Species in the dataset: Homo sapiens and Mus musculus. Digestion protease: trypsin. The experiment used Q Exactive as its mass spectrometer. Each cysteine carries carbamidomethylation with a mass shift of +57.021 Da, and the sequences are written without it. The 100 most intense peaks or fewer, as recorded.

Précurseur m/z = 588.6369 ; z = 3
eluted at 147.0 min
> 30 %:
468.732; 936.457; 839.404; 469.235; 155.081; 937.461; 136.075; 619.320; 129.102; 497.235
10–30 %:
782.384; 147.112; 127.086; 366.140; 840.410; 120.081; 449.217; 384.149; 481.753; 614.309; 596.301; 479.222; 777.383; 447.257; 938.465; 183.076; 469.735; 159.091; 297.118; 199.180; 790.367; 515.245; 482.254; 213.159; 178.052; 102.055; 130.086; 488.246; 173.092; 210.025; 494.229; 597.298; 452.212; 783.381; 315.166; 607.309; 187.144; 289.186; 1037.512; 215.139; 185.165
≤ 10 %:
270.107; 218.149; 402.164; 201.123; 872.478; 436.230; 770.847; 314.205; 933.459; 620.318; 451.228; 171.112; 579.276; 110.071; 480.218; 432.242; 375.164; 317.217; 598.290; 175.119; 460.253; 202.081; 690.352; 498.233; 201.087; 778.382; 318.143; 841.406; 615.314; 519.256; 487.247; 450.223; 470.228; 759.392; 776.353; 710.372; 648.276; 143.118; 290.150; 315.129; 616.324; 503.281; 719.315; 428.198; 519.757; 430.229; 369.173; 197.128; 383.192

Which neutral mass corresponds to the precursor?
1762.889 Da [(m/z − 1.00728) × 3].

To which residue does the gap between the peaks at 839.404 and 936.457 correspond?
The gap equals 97.053 and corresponds to proline (P), which has a residue mass of 97.053.

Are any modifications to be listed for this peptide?
No, none to report.

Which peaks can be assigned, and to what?
y1 (147.11), y2 (218.15), y3 (289.19), y4 (449.22), y6 (619.32), y7 (782.38), y8 (839.40), y9 (936.46), y9²⁺ (468.73), y10 (1037.51), y10²⁺ (519.26), b2 (201.09), b3 (315.13), b4 (402.16), b5 (515.25), b6 (614.31), y1-H2O (129.10), y1-NH3 (130.09), y2-NH3 (201.12), b2-H2O (183.08), b3-H2O (297.12), b4-H2O (384.15), b5-H2O (497.24), b6-H2O (596.30), b7-NH3 (710.37), a1 (102.06), a2 (173.09), a5 (487.25), int. PG-CO (127.09), int. GL-CO (143.12), int. PG (155.08), int. GL (171.11), int. IV-CO (185.17), int. IT-CO (187.14), int. IT-H2O (197.13), int. NS (202.08), int. IV (213.16), int. IT (215.14), int. VIT (314.21), int. NSI (315.17), int. PGY (318.14), int. PGYG (375.16), int. PGYGL (488.25), int. PGYGLC (648.28), Imm-Y (136.08), y4 M+1 (450.22), y9²⁺ M+1 (469.24), y9²⁺ M+2 (469.74), y10²⁺ M+1 (519.76), b6 M+1 (615.31), y7 M+1 (783.38), y8 M+1 (840.41), y8 M+2 (841.41), y9 M+1 (937.46), y9 M+2 (938.47)

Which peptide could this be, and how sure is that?
EANSIVITPGYGLCAAK
Posterior probability: 0.99

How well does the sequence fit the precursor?
Since the calculated m/z is 588.6381, the error works out to -2.0 ppm.